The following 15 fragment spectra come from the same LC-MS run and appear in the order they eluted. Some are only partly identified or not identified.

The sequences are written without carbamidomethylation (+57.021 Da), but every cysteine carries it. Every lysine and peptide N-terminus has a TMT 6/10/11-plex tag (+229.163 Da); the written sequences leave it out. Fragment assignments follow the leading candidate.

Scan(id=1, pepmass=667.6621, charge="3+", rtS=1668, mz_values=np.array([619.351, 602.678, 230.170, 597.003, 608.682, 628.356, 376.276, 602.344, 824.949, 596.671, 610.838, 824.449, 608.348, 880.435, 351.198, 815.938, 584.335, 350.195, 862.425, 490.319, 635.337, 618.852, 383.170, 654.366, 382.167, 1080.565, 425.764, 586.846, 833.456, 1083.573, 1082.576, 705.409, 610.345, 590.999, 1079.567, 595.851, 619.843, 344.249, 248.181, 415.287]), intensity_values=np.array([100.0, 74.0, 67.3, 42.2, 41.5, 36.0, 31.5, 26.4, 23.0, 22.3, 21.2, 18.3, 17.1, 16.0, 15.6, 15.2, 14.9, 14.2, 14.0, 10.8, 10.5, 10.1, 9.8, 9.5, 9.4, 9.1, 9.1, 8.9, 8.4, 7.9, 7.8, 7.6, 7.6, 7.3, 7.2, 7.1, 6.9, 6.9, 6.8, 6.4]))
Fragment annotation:
  376.276 y1
  490.319 y2
  705.409 y4
  230.170 cleaved tag
Top hit: ARSRVSY[+79.9663]S[+79.9663]SQNK (confidence 25%) / ARSRVS[+79.9663]YS[+79.9663]SQNK (confidence 15%) / ARS[+79.9663]RVSYS[+79.9663]SQNK (confidence 15%) / ARS[+79.9663]RVS[+79.9663]YSSQNK (confidence 10%)
The doubt is over which residue is modified.

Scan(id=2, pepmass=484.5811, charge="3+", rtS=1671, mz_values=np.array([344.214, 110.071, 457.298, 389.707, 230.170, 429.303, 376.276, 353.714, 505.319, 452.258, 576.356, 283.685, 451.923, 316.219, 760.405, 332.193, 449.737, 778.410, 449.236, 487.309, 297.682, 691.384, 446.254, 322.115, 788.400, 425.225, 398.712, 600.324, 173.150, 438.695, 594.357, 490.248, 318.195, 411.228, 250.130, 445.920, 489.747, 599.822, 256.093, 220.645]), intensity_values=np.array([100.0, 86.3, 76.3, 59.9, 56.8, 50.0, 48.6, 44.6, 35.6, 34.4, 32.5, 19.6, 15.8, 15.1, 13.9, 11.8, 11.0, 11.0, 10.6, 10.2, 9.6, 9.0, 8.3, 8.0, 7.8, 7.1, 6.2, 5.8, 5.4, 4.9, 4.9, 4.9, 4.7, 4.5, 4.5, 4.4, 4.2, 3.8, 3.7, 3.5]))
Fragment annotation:
  376.276 y1
  505.319 y2
  576.356 y3
  691.384 y4
  344.214 b1
  457.298 b2
  594.357 b3
  297.682 b3^2+
  438.695 b5^2+
  487.309 y2-18
  760.405 y5-98
  449.236 y6-98^2+
  332.193 b4-98^2+
  778.410 b5-98
  389.707 b5-98^2+
  425.225 b6-98^2+
  489.747 b7-98^2+
  316.219 a1
  429.303 a2
  451.923 prec-98^3+
  110.071 imm(H)
  230.170 cleaved tag
  449.737 y6-98^2+ 13C
  490.248 b7-98^2+ 13C
Top hit: NIHS[+79.9663]DAEK (confidence 99%)
Modified residues: phosphorylation on S4
Precursor mass error: -0.6 ppm
Taxon: Plasmodium falciparum

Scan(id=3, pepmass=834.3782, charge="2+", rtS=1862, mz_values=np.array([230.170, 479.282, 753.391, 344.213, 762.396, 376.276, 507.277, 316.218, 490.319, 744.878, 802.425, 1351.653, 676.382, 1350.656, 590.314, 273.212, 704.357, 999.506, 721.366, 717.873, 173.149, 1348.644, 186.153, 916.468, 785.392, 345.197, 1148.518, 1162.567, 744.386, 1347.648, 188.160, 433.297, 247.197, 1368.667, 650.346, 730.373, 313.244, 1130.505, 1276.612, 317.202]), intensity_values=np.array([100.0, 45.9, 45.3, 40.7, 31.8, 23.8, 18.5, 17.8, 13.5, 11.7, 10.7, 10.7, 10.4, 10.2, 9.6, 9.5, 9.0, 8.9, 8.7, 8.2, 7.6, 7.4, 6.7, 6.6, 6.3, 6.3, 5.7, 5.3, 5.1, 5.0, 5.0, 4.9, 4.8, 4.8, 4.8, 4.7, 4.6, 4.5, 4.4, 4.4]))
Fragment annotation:
  376.276 y1
  490.319 y2
  676.382 y4
  344.213 b1
  507.277 b2
  802.425 y6-98
  916.468 y7-98
  590.314 b3-64
  704.357 b4-64
  316.218 a1
  479.282 a2
  785.392 prec-98^2+
  230.170 cleaved tag
Top hit: NYM[+15.9949]NGS[+79.9663]GENK (confidence 99%)
Modified residues: oxidation on M3 and phosphorylation on S6
Precursor mass error: -0.6 ppm
Taxon: Plasmodium falciparum

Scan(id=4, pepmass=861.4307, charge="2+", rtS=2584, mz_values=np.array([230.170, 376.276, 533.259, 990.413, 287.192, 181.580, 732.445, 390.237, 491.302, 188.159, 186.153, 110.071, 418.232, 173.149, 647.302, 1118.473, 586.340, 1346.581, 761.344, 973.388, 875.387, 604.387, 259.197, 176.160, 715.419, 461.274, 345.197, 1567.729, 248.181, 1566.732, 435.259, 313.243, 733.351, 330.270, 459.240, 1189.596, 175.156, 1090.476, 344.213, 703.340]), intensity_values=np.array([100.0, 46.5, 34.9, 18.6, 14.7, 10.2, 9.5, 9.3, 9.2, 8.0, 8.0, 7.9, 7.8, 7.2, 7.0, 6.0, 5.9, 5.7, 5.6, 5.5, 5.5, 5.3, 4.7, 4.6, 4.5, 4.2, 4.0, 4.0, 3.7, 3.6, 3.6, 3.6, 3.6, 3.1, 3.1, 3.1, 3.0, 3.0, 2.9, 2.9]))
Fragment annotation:
  376.276 y1
  491.302 y2
  604.387 y3
  732.445 y4
  1189.596 y8
  287.192 b1
  418.232 b2
  533.259 b3
  647.302 b4
  761.344 b5
  875.387 b6
  990.413 b7
  1118.473 b8
  1346.581 b10
  715.419 y4-17
  973.388 b7-17
  259.197 a1
  390.237 a2
  733.351 a5
  1090.476 a8
  230.170 cleaved tag
Top hit: GMDNNNDQLDK (confidence 99%)
Modified residues: only the fixed ones
Precursor mass error: +0.7 ppm
Taxon: Plasmodium falciparum

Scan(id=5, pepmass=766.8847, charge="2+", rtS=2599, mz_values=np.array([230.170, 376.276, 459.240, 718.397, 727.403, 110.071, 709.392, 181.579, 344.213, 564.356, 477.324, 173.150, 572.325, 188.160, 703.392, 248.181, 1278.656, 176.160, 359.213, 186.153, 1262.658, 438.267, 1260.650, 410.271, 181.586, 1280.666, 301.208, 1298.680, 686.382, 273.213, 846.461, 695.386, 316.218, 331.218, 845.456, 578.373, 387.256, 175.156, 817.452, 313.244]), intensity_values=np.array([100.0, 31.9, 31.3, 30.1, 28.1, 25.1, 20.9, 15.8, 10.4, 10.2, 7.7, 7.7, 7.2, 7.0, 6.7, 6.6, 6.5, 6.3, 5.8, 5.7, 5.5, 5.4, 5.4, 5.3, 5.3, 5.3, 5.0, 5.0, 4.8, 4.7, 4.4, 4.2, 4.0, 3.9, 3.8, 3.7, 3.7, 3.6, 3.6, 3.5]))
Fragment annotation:
  376.276 y1
  477.324 y2
  578.373 y3
  344.213 b1
  459.240 b2
  572.325 b3
  316.218 a1
  230.170 cleaved tag
Top hit: NDIS[+79.9663]SETTK (confidence 55%) / NDISS[+79.9663]ETTK (confidence 40%)
The doubt is over which residue is modified.
Taxon: Plasmodium falciparum

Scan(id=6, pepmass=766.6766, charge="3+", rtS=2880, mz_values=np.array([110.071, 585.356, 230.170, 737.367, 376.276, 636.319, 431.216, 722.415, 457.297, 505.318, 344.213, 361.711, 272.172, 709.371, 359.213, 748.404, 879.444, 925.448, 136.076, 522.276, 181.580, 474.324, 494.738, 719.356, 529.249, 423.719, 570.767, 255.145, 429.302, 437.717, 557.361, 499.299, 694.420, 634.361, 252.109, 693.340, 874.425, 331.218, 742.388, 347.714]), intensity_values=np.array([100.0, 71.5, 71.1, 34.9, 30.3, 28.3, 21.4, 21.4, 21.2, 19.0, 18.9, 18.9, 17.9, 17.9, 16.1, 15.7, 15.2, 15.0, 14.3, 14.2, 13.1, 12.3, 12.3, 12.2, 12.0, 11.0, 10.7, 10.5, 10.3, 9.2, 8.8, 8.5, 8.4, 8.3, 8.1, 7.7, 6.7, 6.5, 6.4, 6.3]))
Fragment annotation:
  376.276 y1
  505.318 y2
  634.361 y3
  748.404 y4
  879.444 y5
  359.213 b1
  522.276 b2
  636.319 b3
  737.367 b4
  874.425 b5
  437.717 b5^2+
  494.738 b6^2+
  431.216 y5-18^2+
  719.356 b4-18
  529.249 b7-98^2+
  331.218 a1
  709.371 a4
  252.109 internal HN
  110.071 imm(H)
  136.076 imm(Y)
  230.170 cleaved tag
Top hit: EYNTHNS[+79.9663]TYMNEEK (confidence 85%) / EYNTHNSTY[+79.9663]MNEEK (confidence 5%) / EYNTHNST[+79.9663]YMNEEK (confidence 5%)
The doubt is over which residue is modified.
Modified residues: phosphorylation on S7
Precursor mass error: +0.1 ppm
Taxon: Plasmodium falciparum

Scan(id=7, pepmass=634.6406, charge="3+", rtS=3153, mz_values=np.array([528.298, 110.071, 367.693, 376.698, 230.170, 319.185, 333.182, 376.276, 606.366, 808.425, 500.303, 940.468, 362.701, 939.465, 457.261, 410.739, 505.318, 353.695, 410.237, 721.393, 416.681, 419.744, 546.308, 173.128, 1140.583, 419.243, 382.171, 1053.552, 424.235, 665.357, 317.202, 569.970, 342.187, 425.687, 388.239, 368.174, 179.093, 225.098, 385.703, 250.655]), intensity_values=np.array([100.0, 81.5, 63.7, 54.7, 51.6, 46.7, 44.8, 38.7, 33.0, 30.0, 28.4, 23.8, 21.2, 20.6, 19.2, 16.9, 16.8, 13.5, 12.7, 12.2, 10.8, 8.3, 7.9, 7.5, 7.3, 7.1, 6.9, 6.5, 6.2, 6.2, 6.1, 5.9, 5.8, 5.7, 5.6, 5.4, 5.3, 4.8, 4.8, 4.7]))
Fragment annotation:
  376.276 y1
  505.318 y2
  606.366 y3
  721.393 y4
  808.425 y5
  939.465 y6
  317.202 b1
  388.239 b2
  382.171 b5^2+
  425.687 b6^2+
  457.261 b3-98
  528.298 b4-98
  665.357 b5-98
  333.182 b5-98^2+
  376.698 b6-98^2+
  416.681 b6-18^2+
  225.098 internal HS
  110.071 imm(H)
  230.170 cleaved tag
  940.468 y6 13C
Top hit: SAS[+79.9663]AHSIMSDTEK (confidence 95%) / SASAHS[+79.9663]IMSDTEK (confidence 5%)
The doubt is over which residue is modified.
Modified residues: phosphorylation on S3
Precursor mass error: -0.4 ppm
Taxon: Plasmodium falciparum

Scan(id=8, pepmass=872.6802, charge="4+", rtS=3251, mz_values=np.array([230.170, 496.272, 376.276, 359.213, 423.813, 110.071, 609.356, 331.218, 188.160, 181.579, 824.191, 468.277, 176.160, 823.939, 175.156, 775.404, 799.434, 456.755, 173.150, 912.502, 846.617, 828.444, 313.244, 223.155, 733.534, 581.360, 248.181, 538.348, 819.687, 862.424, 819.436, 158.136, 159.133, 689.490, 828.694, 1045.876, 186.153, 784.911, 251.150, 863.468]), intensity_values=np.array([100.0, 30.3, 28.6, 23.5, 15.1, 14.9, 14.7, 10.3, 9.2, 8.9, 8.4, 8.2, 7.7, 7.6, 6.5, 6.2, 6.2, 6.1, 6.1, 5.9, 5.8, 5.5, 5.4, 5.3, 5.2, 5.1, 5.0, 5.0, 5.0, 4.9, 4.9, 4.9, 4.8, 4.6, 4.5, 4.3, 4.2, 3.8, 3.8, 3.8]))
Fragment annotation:
  376.276 y1
  733.534 y2
  846.617 y3
  423.813 y3^2+
  538.348 y5^2+
  359.213 b1
  496.272 b2
  609.356 b3
  863.468 y11-17^2+
  331.218 a1
  468.277 a2
  581.360 a3
  223.155 internal HI-28
  251.150 internal HI
  110.071 imm(H)
  230.170 cleaved tag
Top hit: EHISS[+79.9663]DKENS[+79.9663]PNNNNNNDLKK (confidence 45%) / EHIS[+79.9663]SDKENS[+79.9663]PNNNNNNDLKK (confidence 35%) / EHIS[+79.9663]S[+79.9663]DKENSPNNNNNNDLKK (confidence 10%)
The doubt is over which residue is modified.
Taxon: Plasmodium falciparum

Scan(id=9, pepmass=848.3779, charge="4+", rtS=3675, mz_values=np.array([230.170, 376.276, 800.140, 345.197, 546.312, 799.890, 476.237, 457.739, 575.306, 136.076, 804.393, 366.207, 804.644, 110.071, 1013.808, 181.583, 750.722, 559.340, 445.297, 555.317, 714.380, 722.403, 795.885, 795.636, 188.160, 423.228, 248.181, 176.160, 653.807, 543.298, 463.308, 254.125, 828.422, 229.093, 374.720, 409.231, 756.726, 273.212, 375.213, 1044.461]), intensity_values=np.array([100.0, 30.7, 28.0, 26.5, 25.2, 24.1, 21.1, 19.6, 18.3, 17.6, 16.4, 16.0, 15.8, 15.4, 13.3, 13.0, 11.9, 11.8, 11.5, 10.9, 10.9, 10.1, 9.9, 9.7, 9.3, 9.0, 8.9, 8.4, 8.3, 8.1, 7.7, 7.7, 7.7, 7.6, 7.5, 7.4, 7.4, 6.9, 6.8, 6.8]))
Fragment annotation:
  376.276 y1
  345.197 b1
  476.237 b2
  575.306 b3
  366.207 b4^2+
  423.228 b5^2+
  445.297 y2-98
  559.340 y3-98
  722.403 y4-98
  546.312 y7-98^2+
  714.380 b4-17
  828.422 b5-17
  457.739 b6-98^2+
  136.076 imm(Y)
  230.170 cleaved tag
Top hit: DMVRNS[+79.9663]YNNNNNNNIDVNRYNS[+79.9663]K (confidence 80%) / DMVRNS[+79.9663]Y[+79.9663]NNNNNNNIDVNRYNSK (confidence 5%)
The doubt is over which residue is modified.
Taxon: Plasmodium falciparum

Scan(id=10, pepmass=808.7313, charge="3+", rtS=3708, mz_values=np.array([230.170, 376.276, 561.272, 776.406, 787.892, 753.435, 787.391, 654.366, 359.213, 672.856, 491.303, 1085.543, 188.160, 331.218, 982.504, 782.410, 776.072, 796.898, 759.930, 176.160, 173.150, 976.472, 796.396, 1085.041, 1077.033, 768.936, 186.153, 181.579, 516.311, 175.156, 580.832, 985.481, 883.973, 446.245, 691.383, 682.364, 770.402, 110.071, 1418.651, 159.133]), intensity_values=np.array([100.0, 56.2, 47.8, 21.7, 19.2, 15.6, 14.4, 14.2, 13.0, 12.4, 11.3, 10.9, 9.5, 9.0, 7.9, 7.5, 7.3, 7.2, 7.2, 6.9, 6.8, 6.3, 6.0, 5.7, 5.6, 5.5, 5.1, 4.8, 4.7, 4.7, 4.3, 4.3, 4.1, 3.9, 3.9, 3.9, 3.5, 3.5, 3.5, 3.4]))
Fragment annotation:
  376.276 y1
  491.303 y2
  654.366 y3
  753.435 y4
  982.504 y6
  359.213 b1
  446.245 b2
  561.272 b3
  516.311 b5^2+
  580.832 b6^2+
  672.856 b8-98^2+
  787.391 b10-98^2+
  331.218 a1
  776.072 prec-98^3+
  230.170 cleaved tag
  787.892 b10-98^2+ 13C
Top hit: ESDIKES[+79.9663]DNDVYDK (confidence 99%)
Modified residues: phosphorylation on S7
Precursor mass error: +0.3 ppm
Taxon: Plasmodium falciparum

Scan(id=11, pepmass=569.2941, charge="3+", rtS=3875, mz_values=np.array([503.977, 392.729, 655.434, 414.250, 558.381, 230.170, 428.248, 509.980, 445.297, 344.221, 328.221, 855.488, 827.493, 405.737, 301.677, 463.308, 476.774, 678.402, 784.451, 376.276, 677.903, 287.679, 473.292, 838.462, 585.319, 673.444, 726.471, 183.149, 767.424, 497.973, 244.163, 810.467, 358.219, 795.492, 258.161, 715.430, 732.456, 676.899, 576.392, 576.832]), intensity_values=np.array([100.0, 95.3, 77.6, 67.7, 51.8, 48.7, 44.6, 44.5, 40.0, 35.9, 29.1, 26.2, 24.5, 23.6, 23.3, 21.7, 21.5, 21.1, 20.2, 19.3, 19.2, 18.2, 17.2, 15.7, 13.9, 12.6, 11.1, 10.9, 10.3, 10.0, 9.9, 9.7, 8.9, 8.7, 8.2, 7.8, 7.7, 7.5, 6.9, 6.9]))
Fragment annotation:
  376.276 y1
  258.161 b2^2+
  301.677 b3^2+
  715.430 b4
  358.219 b4^2+
  445.297 y2-98
  558.381 y3-98
  655.434 y4-98
  328.221 y4-98^2+
  726.471 y5-98
  585.319 b3-17
  784.451 b5-98
  392.729 b5-98^2+
  855.488 b6-98
  428.248 b6-98^2+
  476.774 b7-98^2+
  230.170 cleaved tag
Top hit: RESLS[+79.9663]APIS[+79.9663]K (confidence 99%)
Modified residues: phosphorylation on S5 and phosphorylation on S9
Precursor mass error: -0.8 ppm
Taxon: Plasmodium falciparum

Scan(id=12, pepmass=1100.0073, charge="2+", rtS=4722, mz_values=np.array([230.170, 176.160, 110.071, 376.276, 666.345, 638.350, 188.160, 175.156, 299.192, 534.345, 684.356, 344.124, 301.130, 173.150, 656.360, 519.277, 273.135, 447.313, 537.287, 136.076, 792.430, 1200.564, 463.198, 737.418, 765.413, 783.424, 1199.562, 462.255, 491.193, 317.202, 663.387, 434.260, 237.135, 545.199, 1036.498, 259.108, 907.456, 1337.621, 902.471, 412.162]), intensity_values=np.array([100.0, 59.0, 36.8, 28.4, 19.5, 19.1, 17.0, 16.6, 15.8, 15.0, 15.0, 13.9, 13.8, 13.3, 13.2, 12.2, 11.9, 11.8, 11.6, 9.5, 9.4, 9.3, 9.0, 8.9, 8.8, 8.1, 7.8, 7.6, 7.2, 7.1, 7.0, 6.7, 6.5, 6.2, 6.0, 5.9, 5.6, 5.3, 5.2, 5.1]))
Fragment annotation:
  376.276 y1
  447.313 y2
  534.345 y3
  663.387 y4
  792.430 y5
  907.456 y6
  1036.498 y7
  1199.562 y8
  462.255 b2-98
  519.277 b3-98
  666.345 b4-98
  765.413 b5-98
  902.471 b6-98
  545.199 internal HYED
  110.071 imm(H)
  136.076 imm(Y)
  230.170 cleaved tag
  1200.564 y8 13C
Top hit: S[+79.9663]YGFVHYEDEESAK (confidence 95%)
Modified residues: phosphorylation on S1
Precursor mass error: +1.2 ppm
Taxon: Plasmodium falciparum

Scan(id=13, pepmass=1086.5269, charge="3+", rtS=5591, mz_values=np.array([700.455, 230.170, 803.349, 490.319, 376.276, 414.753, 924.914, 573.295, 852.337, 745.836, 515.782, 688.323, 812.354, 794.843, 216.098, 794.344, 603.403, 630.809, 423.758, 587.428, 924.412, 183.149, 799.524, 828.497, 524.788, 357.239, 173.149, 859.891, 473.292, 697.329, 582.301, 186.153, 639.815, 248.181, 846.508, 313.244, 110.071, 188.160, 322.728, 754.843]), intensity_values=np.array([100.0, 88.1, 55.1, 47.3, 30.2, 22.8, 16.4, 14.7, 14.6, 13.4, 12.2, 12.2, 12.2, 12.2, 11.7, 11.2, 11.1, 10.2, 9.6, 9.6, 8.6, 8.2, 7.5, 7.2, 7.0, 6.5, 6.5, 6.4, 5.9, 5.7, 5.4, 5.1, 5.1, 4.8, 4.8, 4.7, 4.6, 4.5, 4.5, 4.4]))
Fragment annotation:
  376.276 y1
  490.319 y2
  603.403 y3
  700.455 y4
  799.524 y5
  587.428 b1
  322.728 b2^2+
  852.337 b11^2+
  473.292 y2-17
  357.239 b3-98^2+
  828.497 b4-98
  414.753 b4-98^2+
  515.782 b6-98^2+
  573.295 b7-98^2+
  630.809 b8-98^2+
  688.323 b9-98^2+
  745.836 b10-98^2+
  803.349 b11-98^2+
  859.891 b12-98^2+
  924.412 b13-98^2+
  216.098 internal NT
  230.170 cleaved tag
  924.914 b13-98^2+ 13C
Top hit: KGS[+79.9663]DSDDDDDDIEIANTNVPINK (confidence 50%) / KGSDS[+79.9663]DDDDDDIEIANTNVPINK (confidence 45%)
The doubt is over which residue is modified.
Taxon: Plasmodium falciparum

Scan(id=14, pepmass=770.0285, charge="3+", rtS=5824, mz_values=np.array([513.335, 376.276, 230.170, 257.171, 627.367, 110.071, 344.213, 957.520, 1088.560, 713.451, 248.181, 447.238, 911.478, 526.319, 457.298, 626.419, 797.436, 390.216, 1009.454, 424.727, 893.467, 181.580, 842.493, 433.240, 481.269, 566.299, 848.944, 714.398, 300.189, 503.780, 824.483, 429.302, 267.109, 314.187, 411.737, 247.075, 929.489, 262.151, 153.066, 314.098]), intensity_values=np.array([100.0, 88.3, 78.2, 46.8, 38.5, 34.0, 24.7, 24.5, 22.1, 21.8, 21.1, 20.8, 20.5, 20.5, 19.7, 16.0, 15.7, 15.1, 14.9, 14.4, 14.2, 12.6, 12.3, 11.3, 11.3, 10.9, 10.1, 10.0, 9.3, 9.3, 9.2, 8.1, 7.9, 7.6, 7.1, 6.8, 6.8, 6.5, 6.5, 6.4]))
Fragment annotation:
  376.276 y1
  513.335 y2
  257.171 y2^2+
  626.419 y3
  713.451 y4
  842.493 y5
  957.520 y6
  1088.560 y7
  344.213 b1
  457.298 b2
  824.483 y5-18
  526.319 b3-98
  627.367 b4-98
  714.398 b5-98
  1009.454 b7-98
  429.302 a2
  247.075 internal MD
  110.071 imm(H)
  230.170 cleaved tag
Top hit: NLS[+79.9663]TST[+79.9663]NIMDESIHK (confidence 80%) / NLST[+79.9663]ST[+79.9663]NIMDESIHK (confidence 10%)
The doubt is over which residue is modified.
Taxon: Plasmodium falciparum

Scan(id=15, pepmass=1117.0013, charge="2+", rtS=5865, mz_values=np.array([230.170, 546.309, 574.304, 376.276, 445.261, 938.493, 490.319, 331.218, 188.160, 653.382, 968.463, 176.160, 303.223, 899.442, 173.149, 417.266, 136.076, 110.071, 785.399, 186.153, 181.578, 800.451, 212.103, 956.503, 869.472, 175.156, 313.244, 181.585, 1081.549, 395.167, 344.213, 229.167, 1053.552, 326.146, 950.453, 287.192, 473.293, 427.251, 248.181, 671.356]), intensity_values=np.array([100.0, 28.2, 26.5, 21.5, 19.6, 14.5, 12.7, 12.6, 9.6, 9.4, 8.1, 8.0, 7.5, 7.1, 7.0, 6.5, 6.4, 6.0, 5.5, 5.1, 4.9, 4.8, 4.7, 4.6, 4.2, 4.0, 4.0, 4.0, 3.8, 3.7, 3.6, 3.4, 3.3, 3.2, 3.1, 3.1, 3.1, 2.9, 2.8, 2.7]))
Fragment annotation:
  376.276 y1
  490.319 y2
  653.382 y3
  800.451 y4
  331.218 b1
  445.261 b2
  574.304 b3
  671.356 b4
  785.399 b5
  899.442 b6
  473.293 y2-17
  869.472 y5-98
  956.503 y6-98
  427.251 b2-18
  968.463 b7-98
  1081.549 b8-98
  303.223 a1
  417.266 a2
  546.309 a3
  212.103 internal PN
  326.146 internal PNN
  136.076 imm(Y)
  230.170 cleaved tag
Top hit: TNEPNNS[+79.9663]ISS[+79.9663]FYNK (confidence 90%) / TNEPNNS[+79.9663]IS[+79.9663]SFYNK (confidence 10%)
The doubt is over which residue is modified.
Modified residues: phosphorylation on S7 and phosphorylation on S10
Precursor mass error: -1.2 ppm
Taxon: Plasmodium falciparum

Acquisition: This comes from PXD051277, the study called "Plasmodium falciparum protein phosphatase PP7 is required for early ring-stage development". Taxonomy: Plasmodium falciparum 3D7. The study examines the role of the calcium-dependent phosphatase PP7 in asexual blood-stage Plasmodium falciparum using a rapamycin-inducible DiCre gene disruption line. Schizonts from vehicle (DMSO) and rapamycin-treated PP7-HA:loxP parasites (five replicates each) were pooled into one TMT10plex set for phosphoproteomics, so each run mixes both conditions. The sample: strain: 3D7 DiCre PP7-HA:loxP; material: schizonts (saponin-lysed parasite pellet); medium: RPMI 1640 with Albumax II in human erythrocytes; extract: SMOAC phosphopeptide enrichment, basic reversed-phase fractionation; tmt channels: vehicle (DMSO) vs rapamycin-induced PP7 disruption, 5 each; fraction: fraction 4. Protease for the digest: trypsin. Spectra from Orbitrap Eclipse, fragmentation method HCD.